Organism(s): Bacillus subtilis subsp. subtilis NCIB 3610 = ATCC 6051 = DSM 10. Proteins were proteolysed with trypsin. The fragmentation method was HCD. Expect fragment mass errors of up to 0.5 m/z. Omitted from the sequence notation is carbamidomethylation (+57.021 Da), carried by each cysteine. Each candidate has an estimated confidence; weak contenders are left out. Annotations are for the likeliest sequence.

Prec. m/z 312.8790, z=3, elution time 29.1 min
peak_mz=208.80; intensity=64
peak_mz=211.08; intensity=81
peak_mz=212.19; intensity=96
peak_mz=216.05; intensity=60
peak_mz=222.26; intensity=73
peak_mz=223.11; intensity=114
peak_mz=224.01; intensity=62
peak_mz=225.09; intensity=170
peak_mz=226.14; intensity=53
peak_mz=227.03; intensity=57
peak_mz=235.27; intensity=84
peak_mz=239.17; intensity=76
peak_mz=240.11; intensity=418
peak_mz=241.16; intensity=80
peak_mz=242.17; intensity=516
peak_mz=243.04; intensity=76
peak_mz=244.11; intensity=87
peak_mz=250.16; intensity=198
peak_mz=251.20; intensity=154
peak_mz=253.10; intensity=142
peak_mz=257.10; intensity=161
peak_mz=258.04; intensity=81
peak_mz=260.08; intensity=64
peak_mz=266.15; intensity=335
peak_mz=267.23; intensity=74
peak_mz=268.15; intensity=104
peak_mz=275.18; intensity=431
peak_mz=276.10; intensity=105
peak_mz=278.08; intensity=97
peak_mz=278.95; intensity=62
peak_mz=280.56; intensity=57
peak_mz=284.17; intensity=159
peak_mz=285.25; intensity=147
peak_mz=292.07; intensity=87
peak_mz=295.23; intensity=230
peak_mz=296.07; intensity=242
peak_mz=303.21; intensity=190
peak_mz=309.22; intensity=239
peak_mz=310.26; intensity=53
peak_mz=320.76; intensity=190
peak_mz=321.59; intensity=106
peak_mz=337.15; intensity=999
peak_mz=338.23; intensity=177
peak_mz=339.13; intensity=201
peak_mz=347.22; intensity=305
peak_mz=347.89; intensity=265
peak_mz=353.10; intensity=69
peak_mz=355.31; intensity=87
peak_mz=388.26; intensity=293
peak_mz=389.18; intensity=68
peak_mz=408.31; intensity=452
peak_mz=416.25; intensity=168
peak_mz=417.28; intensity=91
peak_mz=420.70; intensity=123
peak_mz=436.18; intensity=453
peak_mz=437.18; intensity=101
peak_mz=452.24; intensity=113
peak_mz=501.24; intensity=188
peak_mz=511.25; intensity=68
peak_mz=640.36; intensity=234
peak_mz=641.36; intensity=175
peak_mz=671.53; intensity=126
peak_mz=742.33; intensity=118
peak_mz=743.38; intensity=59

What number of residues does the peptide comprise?
9 residues.

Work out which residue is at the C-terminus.
The residue is lysine (K).

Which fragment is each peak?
{"275.18": "y2 +KK", "388.26": "y3 +L", "671.53": "y6 +AVL", "266.15": "b3 +PPA", "337.15": "b4 +A", "436.18": "b5 +V", "389.18": "y3 13C", "437.18": "b5 13C"}

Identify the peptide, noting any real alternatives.
PPAAVLLKK, 99%

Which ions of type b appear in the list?
b3, b4 and b5.

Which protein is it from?
Large ribosomal subunit protein uL11 (rplK, Q06796), residues 73 to 81.